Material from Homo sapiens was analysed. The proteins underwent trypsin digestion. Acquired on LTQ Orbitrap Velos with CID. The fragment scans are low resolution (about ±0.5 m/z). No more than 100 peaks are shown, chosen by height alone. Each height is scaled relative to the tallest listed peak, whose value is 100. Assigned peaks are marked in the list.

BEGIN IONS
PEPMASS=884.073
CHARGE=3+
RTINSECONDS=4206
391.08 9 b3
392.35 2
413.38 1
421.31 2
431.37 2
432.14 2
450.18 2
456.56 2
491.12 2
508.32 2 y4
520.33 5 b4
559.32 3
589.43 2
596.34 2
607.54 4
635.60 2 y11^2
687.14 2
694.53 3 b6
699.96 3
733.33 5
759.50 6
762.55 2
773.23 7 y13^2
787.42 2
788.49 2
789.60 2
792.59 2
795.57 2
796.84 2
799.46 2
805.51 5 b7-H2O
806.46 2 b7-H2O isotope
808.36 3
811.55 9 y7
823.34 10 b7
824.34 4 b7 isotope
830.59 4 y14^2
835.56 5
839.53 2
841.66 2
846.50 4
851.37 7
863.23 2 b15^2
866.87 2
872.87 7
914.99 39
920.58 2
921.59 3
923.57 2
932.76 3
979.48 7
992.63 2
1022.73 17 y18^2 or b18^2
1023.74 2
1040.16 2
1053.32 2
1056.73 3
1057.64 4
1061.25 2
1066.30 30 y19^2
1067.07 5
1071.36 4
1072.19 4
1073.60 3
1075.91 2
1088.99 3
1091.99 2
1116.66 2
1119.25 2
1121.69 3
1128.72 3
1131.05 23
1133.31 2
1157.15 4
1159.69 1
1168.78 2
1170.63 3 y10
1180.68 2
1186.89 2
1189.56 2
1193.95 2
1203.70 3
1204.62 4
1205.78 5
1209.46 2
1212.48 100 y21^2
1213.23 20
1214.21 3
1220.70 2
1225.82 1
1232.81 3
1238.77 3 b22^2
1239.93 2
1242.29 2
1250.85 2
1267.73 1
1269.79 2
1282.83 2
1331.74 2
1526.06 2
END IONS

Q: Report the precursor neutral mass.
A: (m/z − 1.00728) × 3 = 2649.197 Da.

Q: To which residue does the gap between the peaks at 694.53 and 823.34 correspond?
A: Subtraction gives 128.81, which matches the residue mass of glutamate (E) (129.04).

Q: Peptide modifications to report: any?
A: Yes. Modification entry: oxidation on M18.

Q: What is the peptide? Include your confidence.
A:
#1 VQYESSEPADFKVDEDGM[Oxidation]VYAVR (99%)

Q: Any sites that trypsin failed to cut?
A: Missed cleavage count: 1; located after K12.

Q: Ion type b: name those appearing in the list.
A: b3, b4, b6, b7, b15 and b22.

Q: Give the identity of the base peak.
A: At m/z 1212.48: y21^2, corresponding to the last 21 residues (YESSEPADFKVDEDGMVYAVR), charge 2+.